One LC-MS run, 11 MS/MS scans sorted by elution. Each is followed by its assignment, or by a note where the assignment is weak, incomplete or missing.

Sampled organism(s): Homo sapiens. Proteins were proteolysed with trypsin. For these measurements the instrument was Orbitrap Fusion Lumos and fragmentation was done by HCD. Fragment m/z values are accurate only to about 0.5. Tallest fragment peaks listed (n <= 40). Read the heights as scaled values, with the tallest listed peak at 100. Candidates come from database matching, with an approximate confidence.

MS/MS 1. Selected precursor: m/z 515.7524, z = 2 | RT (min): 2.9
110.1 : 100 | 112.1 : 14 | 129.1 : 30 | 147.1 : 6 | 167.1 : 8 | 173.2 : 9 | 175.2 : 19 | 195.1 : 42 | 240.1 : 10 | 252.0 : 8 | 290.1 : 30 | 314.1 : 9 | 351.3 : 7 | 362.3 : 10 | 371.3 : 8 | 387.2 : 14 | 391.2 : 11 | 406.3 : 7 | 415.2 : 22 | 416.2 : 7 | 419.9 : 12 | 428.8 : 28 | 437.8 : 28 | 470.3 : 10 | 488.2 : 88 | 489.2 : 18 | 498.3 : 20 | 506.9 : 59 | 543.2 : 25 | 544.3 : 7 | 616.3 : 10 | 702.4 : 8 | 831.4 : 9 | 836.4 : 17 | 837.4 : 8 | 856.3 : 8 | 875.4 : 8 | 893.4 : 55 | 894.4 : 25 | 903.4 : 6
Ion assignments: none made
Top hit: not identified
Measured neutral mass: 1029.490 Da

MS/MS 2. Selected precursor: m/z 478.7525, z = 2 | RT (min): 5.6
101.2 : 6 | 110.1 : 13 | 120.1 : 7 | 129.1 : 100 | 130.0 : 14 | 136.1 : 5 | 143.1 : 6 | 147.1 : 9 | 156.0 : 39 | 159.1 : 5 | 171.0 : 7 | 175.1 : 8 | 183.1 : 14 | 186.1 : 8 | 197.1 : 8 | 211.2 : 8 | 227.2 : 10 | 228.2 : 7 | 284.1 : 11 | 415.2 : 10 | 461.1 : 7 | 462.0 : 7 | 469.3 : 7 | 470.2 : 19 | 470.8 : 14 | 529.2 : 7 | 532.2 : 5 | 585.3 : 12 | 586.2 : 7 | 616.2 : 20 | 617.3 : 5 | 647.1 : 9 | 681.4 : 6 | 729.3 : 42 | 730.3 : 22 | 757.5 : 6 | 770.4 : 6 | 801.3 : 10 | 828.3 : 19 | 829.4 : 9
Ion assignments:
156.0,y1 +H
227.2,y2 +A
284.1,y3 +G
415.2,y4 +M
529.2,y5 +N
616.2,y6 +S
729.3,y7 +L
828.3,y8 +V
228.2,b2 +KV
801.3,b8
211.2,b2-NH3
101.2,a1
110.1,Imm-H
617.3,y6 iso1
829.4,y8 iso1
Top hit: KVLSNMGAH 0.99
Mods: none
Mass error: -0.5 ppm
Intensity explained: 41%
Measured neutral mass: 955.490 Da
Peptide ends: one end was not made by the enzyme
Order not fixed by the main ion series: none

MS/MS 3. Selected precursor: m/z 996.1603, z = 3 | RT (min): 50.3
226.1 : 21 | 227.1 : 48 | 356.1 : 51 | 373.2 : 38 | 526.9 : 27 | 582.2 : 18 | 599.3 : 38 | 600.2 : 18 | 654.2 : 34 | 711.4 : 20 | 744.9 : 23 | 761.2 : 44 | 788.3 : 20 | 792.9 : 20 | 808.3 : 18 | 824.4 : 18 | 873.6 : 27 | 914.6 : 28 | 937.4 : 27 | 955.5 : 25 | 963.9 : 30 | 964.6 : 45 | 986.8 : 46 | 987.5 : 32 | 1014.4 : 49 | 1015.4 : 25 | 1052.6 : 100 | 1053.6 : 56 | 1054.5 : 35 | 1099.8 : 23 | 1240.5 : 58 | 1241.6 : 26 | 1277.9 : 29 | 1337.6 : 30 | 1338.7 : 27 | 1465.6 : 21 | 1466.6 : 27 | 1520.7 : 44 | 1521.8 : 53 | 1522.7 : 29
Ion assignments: none made
Top hit: no peptide assigned
Measured neutral mass: 2985.459 Da

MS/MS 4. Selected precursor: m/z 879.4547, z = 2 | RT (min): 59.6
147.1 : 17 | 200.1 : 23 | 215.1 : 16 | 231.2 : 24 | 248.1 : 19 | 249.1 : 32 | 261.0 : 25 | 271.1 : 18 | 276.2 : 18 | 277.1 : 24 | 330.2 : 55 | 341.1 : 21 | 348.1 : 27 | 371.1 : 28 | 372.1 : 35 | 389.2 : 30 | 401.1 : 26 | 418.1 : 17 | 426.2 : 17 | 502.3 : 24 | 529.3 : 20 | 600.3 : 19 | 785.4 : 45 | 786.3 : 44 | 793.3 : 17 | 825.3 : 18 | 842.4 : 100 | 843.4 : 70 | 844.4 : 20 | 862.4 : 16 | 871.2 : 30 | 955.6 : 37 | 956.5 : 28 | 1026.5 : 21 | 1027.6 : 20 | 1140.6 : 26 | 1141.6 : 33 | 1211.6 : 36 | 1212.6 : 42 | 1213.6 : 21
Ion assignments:
147.1,y1 +K
261.0,y2 +N
389.2,y3 +Q
502.3,y4 +I
785.4,y6 +PW
842.4,y7 +G
955.6,y8 +I
1026.5,y9 +A
1140.6,y10 +N
1211.6,y11 +A
277.1,b2 +Q[Deamidated]F
348.1,b3 +A
372.1,y3-NH3
330.2,b3-H2O
401.1,b4-H2O
529.3,b5-H2O
600.3,b6-H2O
249.1,a2
843.4,y7 iso1
956.5,y8 iso1
Top hit: Q[Deamidated]FAAQANAIGPWIQNK 0.70; or QFAAQAN[Deamidated]AIGPWIQNK 0.25
Positional isomers that this scan does not fully resolve.
Measured neutral mass: 1756.895 Da

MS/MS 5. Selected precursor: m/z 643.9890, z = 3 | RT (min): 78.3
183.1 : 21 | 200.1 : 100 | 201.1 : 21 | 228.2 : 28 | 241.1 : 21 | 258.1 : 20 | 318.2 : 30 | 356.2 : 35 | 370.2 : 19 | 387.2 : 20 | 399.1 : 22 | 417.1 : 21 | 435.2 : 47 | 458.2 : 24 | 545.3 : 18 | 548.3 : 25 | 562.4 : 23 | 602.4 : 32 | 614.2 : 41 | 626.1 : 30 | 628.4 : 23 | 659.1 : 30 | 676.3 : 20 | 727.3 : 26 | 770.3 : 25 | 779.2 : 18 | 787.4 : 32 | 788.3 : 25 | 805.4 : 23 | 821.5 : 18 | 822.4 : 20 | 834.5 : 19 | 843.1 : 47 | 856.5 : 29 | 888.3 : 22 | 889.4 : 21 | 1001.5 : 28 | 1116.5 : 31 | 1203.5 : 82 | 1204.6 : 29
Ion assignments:
435.2,y5
548.3,y6 +L
676.3,y7 +Q
805.4,y8 +E
888.3,y9 +T[Dehydrated]
1001.5,y10 +L
1116.5,y11 +D
1203.5,y12 +S
602.4,y12²⁺
659.1,y13²⁺ +I
228.2,b2 +NL
356.2,b3 +Q
614.2,b5 +EE
727.3,b6 +I
417.1,y5-H2O
200.1,a2
787.4,y8-H2O or y15²⁺
1204.6,y12 iso1
Top hit: NLQEEISDLT[Dehydrated]EQLGSSGK 0.35; or NLQEEISDLTE[Dehydrated]QLGSSGK 0.30; or NLQEEISD[Dehydrated]LTEQLGSSGK 0.20; or NLQEEIS[Dehydrated]DLTEQLGSSGK 0.05
Positional isomers that this scan does not fully resolve.
Measured neutral mass: 1928.945 Da

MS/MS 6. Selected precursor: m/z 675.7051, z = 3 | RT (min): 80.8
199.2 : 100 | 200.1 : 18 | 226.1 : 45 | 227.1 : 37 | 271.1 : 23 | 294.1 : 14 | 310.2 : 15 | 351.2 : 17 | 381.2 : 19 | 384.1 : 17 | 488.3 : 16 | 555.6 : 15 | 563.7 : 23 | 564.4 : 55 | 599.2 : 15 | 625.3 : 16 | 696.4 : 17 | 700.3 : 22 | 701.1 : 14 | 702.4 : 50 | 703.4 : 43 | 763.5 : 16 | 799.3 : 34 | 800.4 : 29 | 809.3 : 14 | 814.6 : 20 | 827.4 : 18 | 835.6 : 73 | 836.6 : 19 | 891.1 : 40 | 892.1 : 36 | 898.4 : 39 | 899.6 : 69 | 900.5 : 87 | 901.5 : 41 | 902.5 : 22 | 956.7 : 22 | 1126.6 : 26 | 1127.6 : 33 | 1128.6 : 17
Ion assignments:
294.1,y2 +FK
702.4,y6
902.5,y8 +AQ[Deamidated]
1127.6,y10 +PQ
564.4,y10²⁺
599.2,b6
799.3,b8 +AE
898.4,b9 +V
488.3,y4-H2O
1128.6,y10 iso1
Top hit: APPSVFAEVPQAQ[Deamidated]PVLVFK 0.40; or APPSVFAEVPQ[Deamidated]AQPVLVFK 0.35
Positional isomers that this scan does not fully resolve.
Measured neutral mass: 2024.093 Da

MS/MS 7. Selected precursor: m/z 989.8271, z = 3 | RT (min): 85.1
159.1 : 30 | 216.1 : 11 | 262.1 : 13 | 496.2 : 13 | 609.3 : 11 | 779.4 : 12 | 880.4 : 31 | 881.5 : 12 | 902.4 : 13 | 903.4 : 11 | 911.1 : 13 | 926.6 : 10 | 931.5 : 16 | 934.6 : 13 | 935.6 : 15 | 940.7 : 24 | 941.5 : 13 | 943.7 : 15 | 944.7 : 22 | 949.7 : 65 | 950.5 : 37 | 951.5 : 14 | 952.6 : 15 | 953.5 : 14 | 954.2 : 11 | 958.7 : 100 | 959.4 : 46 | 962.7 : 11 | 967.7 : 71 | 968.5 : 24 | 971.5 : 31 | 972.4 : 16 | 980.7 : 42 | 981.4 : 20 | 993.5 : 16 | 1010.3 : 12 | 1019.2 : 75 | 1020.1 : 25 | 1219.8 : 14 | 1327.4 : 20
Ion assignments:
262.1,y2 +SR
880.4,y7
993.5,y8 +I
1019.2,y18²⁺
1327.4,y23²⁺
216.1,b2 +NT
931.5,b17²⁺ or b8
159.1,Imm-W
881.5,y7 iso1
Top hit: NTVTLTWN[Deamidated]PPKYDGGSEIINYVLESR 0.65
Measured neutral mass: 2966.459 Da

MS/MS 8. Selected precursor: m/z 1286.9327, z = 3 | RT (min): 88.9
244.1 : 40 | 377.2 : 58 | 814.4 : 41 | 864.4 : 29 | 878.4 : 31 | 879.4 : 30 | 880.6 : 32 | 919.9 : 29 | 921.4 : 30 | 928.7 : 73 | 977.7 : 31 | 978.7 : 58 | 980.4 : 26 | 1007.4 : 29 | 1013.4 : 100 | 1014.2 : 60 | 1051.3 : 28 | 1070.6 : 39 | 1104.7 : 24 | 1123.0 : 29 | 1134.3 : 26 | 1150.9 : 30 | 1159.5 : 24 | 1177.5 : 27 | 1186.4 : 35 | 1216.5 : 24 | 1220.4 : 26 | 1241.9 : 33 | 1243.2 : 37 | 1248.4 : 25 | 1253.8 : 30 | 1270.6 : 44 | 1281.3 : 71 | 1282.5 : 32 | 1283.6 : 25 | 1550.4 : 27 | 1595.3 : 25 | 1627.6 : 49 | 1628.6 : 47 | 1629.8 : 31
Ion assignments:
377.2,y3 +TEK
878.4,y8
1627.6,y14
814.4,y14²⁺
864.4,y15²⁺ +V
977.7,y17²⁺ +VQ
1013.4,y18²⁺ +A
980.4,b10
1150.9,y20²⁺ or b23-H2O²⁺
1628.6,y14 iso1
Top hit: FTCSAVNEAGTVSTSCYLAVQVSEEFEKETTAVTEK 0.90
Mods: none
Mass error: -2.6 ppm
Intensity explained: 30%
Measured neutral mass: 3857.776 Da
Order not fixed by the main ion series: F1-G10, T11-L18, V20-Q21, S23-K28, E29-V33, T34-K36

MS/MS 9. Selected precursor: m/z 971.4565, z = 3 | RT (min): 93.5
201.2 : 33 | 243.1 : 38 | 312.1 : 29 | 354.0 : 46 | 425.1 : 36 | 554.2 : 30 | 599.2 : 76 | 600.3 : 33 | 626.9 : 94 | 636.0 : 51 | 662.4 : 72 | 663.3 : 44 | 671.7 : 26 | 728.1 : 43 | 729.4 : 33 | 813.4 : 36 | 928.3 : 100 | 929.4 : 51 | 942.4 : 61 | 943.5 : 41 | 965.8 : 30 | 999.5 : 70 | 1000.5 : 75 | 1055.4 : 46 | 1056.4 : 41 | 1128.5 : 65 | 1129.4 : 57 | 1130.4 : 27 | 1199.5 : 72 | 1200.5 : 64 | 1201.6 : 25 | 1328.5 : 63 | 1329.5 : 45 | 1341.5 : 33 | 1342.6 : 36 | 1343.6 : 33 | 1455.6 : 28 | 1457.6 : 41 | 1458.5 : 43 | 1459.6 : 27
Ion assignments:
599.2,y5
928.3,y8 +SLE
999.5,y9 +A
1128.5,y10 +E
1199.5,y11 +A
1328.5,y12 +E
1457.6,y13 +E
1342.6,b12
671.7,b12²⁺
1455.6,b13 +L
942.4,b8-NH3
1055.4,b9-NH3
728.1,y6 or b13²⁺
600.3,y5 iso1
929.4,y8 iso1
943.5,b8-NH3 iso1
1129.4,y10 iso1
1329.5,y12 iso1
1343.6,b12 iso1
1458.5,y13 iso1
Top hit: QVEQ[Deamidated]EKSELQAALEEAEASLEHEEGK 0.55; or Q[Deamidated]VEQEKSELQAALEEAEASLEHEEGK 0.25
Positional isomers that this scan does not fully resolve.
Measured neutral mass: 2911.348 Da

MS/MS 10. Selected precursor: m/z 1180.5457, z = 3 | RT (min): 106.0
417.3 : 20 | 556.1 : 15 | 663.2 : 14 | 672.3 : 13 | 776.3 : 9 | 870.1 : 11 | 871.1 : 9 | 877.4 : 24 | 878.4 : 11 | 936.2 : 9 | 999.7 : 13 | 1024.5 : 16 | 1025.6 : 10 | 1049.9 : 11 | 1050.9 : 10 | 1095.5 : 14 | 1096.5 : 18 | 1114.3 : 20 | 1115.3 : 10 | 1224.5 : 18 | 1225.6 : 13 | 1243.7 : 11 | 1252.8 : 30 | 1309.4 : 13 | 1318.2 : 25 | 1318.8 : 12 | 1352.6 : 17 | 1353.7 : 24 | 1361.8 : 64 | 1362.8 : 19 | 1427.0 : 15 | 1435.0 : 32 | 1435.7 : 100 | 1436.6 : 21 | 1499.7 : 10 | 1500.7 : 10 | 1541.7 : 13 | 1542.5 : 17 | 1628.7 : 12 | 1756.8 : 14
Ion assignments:
417.3,y3 +QNR
663.2,y5 +MD
776.3,y6 +I
877.4,y7 +T
1024.5,y8 +F
1095.5,y9 +A
1224.5,y10 +E
1352.6,y11 +K
1499.7,y12 +F
1628.7,y13 +E
1756.8,y14 +Q
999.7,y16²⁺ +QI
1049.9,y17²⁺ +T
1114.3,y18²⁺ +Q[Deamidated]
1252.8,y20²⁺ +FE
1318.2,y21²⁺ +M
1361.8,y22²⁺ +S
1435.0,y23²⁺ +F
1541.7,y25²⁺ +NV
1542.5,b15
1243.7,y20-H2O²⁺
878.4,y7 iso1
1025.6,y8 iso1
1225.6,y10 iso1
1500.7,y12 iso1
Top hit: AGGANSNVFSMFEQ[Deamidated]TQIQEFKEAFTIMDQNR 0.75; or AGGANSNVFSMFEQTQIQ[Deamidated]EFKEAFTIMDQNR 0.10; or AGGANSNVFSMFEQTQ[Deamidated]IQEFKEAFTIMDQNR 0.05
Positional isomers that this scan does not fully resolve.
Measured neutral mass: 3538.615 Da

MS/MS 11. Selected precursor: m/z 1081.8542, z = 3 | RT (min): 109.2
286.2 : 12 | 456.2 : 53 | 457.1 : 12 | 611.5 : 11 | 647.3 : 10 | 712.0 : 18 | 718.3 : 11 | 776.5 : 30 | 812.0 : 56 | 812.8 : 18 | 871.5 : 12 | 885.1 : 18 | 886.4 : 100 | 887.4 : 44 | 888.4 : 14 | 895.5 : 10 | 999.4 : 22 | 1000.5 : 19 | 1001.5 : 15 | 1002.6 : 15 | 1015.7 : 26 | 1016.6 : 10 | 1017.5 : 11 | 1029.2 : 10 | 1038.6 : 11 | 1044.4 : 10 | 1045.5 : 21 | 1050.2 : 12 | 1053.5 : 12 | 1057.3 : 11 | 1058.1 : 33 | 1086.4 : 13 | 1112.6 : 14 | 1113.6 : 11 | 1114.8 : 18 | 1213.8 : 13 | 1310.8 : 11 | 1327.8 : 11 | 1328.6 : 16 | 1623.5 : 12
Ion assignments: none made
Top hit: no peptide assigned
Measured neutral mass: 3242.541 Da